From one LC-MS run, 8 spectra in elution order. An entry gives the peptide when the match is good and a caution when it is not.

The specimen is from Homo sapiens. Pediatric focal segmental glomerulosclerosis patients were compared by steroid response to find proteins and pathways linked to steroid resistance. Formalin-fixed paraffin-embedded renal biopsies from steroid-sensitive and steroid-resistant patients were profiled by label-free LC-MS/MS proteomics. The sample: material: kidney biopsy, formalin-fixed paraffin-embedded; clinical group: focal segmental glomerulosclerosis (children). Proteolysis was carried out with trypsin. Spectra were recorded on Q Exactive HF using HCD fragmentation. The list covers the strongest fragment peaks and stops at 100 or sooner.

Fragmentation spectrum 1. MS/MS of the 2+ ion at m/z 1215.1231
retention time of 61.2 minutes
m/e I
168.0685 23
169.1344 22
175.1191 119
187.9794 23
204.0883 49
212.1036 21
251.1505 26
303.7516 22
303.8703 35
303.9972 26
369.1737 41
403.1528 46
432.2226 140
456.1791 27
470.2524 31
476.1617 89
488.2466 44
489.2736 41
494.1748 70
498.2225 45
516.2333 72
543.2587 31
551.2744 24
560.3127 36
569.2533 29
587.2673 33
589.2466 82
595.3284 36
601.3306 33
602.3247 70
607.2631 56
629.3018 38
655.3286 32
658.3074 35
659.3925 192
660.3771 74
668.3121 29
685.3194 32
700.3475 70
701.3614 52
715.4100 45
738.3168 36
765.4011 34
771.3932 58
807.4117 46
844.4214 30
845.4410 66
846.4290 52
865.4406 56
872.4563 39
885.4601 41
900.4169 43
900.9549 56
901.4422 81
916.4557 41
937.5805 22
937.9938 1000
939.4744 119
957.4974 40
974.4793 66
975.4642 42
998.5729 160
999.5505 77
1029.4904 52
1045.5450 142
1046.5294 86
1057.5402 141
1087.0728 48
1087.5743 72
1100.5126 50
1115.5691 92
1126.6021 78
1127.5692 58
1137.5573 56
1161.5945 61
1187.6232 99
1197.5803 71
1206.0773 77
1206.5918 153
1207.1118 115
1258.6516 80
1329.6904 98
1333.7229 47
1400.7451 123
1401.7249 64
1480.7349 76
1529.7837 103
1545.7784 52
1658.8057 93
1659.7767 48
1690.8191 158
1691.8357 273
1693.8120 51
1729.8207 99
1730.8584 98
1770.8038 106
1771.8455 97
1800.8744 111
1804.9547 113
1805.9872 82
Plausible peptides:
1) AEDSLLAAEEAAAK(+14.02)AEADVASLNR	probable
Modified residues: methylation on K14 | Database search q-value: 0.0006
Labelled peaks:
- y1, 175.1191
- b4, 403.1528
- y4, 489.2736
- b5-18, 498.2225
- b5, 516.2333
- y5, 560.3127
- b6, 629.3018
- y6, 659.3925
- b7, 700.3475
- y15^2, 765.4011
- b8, 771.3932
- y8, 845.4410
- y17^2, 865.4406
- b9, 900.4169
- y18^2, 900.9549
- y19^2, 957.4974
- y9, 974.4793
- b10, 1029.4904
- y10, 1045.5450
- y21^2, 1057.5402
- b11, 1100.5126
- y11, 1187.6232
- prec-17^2, 1206.5918
- y12, 1258.6516
- y13, 1329.6904
- y14, 1400.7451
- y15, 1529.7837
- y16, 1658.8057
- b18, 1770.8038
- y18, 1800.8744

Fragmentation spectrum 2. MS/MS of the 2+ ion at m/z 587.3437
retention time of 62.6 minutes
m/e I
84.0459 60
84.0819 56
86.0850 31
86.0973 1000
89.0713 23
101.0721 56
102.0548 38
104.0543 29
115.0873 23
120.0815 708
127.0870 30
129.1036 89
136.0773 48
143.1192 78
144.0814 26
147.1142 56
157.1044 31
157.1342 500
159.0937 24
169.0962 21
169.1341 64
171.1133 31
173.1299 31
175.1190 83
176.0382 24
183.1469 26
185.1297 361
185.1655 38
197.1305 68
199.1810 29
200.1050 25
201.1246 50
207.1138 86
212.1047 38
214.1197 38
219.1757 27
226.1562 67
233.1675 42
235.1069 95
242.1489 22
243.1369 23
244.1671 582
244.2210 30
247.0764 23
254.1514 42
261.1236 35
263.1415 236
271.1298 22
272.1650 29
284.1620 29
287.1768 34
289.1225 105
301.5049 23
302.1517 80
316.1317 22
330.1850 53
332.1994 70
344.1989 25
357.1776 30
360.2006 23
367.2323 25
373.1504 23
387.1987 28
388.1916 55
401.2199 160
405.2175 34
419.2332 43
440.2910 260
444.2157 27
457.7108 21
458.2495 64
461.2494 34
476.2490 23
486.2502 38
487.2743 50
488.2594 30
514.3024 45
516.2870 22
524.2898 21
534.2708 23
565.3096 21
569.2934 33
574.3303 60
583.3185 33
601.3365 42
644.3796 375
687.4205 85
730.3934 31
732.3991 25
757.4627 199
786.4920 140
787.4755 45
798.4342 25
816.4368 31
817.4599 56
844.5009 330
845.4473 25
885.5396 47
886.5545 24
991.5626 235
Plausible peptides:
1) (+27.99)-M(+15.99)LVVLLQGTR	uncertain
Labelled peaks:
- Q-17 immonium, 84.0459
- L/I immonium, 86.0973
- Q immonium, 101.0721
- M immonium, 104.0543
- y1, 175.1190
- b1, 176.0382
- a2, 261.1236
- b2, 289.1225
- a3, 360.2006
- b3, 388.1916
- y4-17, 444.2157
- y4, 461.2494
- y5, 574.3303
- y6, 687.4205
- y7, 786.4920
- y8, 885.5396

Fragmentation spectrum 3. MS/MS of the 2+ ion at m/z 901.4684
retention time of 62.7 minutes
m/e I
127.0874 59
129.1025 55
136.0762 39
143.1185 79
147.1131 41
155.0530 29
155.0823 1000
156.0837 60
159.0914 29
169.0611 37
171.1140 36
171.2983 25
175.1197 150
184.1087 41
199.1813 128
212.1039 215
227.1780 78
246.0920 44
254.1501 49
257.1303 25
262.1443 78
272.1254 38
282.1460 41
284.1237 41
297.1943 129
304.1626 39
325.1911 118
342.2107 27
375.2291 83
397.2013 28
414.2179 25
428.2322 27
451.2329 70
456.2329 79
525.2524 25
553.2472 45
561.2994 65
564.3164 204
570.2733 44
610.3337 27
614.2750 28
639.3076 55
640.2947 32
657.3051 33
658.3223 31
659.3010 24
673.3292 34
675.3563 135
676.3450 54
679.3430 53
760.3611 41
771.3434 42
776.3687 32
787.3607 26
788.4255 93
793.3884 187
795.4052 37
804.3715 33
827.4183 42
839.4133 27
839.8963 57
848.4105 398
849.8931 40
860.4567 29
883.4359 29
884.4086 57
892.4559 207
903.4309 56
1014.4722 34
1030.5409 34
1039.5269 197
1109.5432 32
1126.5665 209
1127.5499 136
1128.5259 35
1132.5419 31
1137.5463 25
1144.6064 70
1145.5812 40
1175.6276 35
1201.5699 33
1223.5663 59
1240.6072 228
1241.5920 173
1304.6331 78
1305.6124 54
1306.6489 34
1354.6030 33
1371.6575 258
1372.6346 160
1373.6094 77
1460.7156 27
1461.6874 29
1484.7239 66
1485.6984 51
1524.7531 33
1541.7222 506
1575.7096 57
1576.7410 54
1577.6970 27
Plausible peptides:
1) ILDK(+27.99)C(+57.02)NEIINWLDK	uncertain
Labelled peaks:
- y1-18, 129.1025
- y1, 147.1131
- W immonium, 159.0914
- a2, 199.1813
- b2, 227.1780
- y2, 262.1443
- y3, 375.2291
- y4, 561.2994
- b5, 658.3223
- y5, 675.3563
- y6, 788.4255
- prec-18^2, 892.4559
- y8, 1030.5409
- y9, 1144.6064
- y10, 1304.6331
- y11, 1460.7156

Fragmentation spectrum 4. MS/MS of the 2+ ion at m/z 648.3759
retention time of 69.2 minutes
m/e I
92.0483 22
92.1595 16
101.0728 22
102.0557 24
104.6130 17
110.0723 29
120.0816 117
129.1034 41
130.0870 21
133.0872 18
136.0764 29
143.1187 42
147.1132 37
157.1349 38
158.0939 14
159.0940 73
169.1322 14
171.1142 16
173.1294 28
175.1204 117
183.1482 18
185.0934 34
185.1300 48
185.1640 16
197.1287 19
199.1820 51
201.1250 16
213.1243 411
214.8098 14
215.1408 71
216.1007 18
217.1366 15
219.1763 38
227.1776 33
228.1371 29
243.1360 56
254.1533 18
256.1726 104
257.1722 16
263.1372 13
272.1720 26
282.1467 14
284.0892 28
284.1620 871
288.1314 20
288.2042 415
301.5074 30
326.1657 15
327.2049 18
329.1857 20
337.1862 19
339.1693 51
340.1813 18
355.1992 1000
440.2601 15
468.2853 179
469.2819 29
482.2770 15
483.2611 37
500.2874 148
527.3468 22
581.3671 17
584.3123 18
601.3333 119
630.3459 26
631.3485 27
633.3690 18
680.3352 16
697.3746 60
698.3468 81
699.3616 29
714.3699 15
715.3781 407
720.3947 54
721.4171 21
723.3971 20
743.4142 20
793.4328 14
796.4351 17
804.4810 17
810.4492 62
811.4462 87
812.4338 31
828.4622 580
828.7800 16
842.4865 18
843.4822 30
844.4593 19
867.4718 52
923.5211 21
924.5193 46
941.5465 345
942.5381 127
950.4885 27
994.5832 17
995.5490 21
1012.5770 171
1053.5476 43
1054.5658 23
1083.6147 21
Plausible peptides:
1) (+27.99)-IAAAILNTPDLR	probable
Modified residues: formylation on the N-terminus | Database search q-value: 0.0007
Labelled peaks:
- y1-17, 158.0939
- y1, 175.1204
- a2, 185.1300
- internal IL-28, 199.1820
- b2, 213.1243
- internal NT, 216.1007
- internal IL, 227.1776
- internal LN, 228.1371
- b3, 284.1620
- y2, 288.2042
- a4, 327.2049
- internal LNT, 329.1857
- b4-18, 337.1862
- b4, 355.1992
- b5, 468.2853
- y4-18, 482.2770
- y4-17, 483.2611
- y4, 500.2874
- b6, 581.3671
- y5-17, 584.3123
- y5, 601.3333
- y6-17, 698.3468
- y6, 715.3781
- y7-18, 810.4492
- y7, 828.4622
- y8-17, 924.5193
- y8, 941.5465
- y9-17, 995.5490
- y9, 1012.5770
- y10, 1083.6147

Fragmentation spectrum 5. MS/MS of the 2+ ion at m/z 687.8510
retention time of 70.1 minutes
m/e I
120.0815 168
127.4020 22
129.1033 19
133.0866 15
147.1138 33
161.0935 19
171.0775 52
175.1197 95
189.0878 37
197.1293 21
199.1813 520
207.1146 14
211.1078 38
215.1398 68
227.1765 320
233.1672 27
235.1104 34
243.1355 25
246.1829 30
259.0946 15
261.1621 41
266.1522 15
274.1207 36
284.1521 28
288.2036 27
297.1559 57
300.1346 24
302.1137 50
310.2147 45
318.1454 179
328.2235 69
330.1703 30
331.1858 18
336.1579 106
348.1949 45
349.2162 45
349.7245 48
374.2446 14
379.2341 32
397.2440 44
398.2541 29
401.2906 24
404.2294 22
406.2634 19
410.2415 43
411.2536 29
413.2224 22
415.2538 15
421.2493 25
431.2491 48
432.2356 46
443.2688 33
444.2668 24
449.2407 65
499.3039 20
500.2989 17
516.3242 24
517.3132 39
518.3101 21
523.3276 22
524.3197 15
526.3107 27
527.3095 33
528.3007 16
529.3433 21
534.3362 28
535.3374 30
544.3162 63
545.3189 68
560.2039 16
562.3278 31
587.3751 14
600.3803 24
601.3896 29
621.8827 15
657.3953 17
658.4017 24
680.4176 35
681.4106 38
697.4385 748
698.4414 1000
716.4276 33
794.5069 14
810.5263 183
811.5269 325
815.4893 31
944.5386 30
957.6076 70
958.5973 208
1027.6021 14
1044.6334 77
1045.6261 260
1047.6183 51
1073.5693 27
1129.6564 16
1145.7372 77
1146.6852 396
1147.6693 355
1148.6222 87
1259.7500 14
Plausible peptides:
1) (+27.99)-C(+57.02)LEEVEDLIVK	uncertain
Labelled peaks:
- y1-18, 129.1033
- y1, 147.1138
- y2, 246.1829
- a2, 274.1207
- b2, 302.1137
- b4, 560.2039
- y5, 587.3751
- y6, 716.4276
- y7, 815.4893
- y8, 944.5386
- y9, 1073.5693

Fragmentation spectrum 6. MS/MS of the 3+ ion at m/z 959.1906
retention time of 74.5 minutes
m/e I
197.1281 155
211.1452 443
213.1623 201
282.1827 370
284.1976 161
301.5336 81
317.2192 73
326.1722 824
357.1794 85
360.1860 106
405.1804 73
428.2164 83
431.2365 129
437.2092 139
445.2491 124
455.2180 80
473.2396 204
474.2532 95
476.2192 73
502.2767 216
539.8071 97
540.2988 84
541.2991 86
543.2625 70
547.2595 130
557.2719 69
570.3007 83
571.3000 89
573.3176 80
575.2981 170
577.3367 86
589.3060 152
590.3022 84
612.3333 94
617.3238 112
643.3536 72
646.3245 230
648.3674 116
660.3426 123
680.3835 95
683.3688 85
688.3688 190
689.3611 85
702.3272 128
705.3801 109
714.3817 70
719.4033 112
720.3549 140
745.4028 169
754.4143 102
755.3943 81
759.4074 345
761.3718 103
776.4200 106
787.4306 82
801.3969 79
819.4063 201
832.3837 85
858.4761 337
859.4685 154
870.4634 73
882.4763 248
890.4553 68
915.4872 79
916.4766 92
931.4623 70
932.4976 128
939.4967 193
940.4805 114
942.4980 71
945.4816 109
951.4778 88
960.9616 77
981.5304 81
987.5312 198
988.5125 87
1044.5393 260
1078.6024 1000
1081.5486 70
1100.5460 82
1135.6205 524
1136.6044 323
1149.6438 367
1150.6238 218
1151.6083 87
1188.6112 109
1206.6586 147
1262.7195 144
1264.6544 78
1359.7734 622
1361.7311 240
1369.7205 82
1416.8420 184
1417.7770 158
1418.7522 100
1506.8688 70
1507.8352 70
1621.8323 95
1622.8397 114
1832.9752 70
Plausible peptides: unassigned

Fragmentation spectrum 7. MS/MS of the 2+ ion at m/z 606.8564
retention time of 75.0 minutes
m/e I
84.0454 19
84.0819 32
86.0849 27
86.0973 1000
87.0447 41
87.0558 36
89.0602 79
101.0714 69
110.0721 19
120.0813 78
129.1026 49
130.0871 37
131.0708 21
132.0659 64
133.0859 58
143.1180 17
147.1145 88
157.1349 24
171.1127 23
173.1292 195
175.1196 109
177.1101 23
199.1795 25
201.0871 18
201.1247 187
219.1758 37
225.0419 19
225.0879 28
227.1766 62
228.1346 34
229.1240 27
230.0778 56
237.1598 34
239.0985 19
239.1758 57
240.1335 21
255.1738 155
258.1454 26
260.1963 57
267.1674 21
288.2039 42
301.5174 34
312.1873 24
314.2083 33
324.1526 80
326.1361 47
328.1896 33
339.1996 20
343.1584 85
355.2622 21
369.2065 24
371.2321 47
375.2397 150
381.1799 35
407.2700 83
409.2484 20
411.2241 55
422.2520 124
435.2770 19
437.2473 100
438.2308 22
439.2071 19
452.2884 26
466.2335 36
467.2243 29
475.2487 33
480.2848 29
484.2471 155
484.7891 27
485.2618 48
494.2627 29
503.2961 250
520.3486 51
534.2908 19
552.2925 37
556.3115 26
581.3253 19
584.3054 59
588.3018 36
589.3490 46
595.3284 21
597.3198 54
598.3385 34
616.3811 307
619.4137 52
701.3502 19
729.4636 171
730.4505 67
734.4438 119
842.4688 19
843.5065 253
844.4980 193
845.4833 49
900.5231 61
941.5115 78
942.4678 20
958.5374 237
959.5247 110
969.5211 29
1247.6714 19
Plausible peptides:
1) (+27.99)-IINDLLQSLR	favoured
Labelled peaks:
- Q-17 immonium, 84.0454
- L/I immonium, 86.0973
- N immonium, 87.0558
- Q immonium, 101.0714
- internal SL-28, 173.1292
- y1, 175.1196
- internal SL, 201.1247
- a2, 227.1766
- internal IN, 228.1346
- internal ND, 230.0778
- b2-18, 237.1598
- b2, 255.1738
- y2, 288.2039
- b3, 369.2065
- y3, 375.2397
- b4-18, 466.2335
- b4-17, 467.2243
- b4, 484.2471
- y4, 503.2961
- b5, 597.3198
- prec-17^2, 598.3385
- y5, 616.3811
- y6, 729.4636
- y7, 844.4980
- y8-17, 941.5115
- y8, 958.5374

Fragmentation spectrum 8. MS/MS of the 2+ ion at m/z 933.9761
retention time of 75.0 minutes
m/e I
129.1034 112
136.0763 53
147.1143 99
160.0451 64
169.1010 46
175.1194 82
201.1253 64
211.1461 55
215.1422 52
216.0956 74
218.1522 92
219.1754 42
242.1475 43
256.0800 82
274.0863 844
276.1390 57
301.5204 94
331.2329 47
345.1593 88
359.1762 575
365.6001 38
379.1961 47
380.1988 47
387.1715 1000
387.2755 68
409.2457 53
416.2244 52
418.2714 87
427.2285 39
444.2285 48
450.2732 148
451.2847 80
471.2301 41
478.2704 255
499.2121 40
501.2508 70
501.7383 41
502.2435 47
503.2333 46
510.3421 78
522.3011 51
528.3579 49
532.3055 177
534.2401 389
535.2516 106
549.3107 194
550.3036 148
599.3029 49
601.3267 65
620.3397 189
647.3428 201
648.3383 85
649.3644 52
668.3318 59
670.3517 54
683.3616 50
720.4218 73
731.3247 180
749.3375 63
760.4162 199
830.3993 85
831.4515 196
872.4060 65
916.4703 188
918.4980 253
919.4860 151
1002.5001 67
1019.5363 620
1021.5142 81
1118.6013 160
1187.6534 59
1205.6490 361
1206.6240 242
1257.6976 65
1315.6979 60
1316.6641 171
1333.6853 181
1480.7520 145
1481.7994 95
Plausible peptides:
1) (+27.99)-MNLFQSVTSALDNSLAK	probable
Modified residues: formylation on the N-terminus | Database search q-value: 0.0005
Labelled peaks:
- y1-18, 129.1034
- y1, 147.1143
- b1, 160.0451
- y2-17, 201.1253
- y2, 218.1522
- b2-18, 256.0800
- b2, 274.0863
- y3, 331.2329
- a3, 359.1762
- b3, 387.1715
- y8^2, 416.2244
- y4, 418.2714
- y5, 532.3055
- b4, 534.2401
- y6, 647.3428
- b6-18, 731.3247
- b6, 749.3375
- y7, 760.4162
- b7-18, 830.3993
- y8, 831.4515
- y9, 918.4980
- y10-17, 1002.5001
- y10, 1019.5363
- y11, 1118.6013
- y12, 1205.6490
- y13-18, 1315.6979
- y13-17, 1316.6641
- y13, 1333.6853
- y14, 1480.7520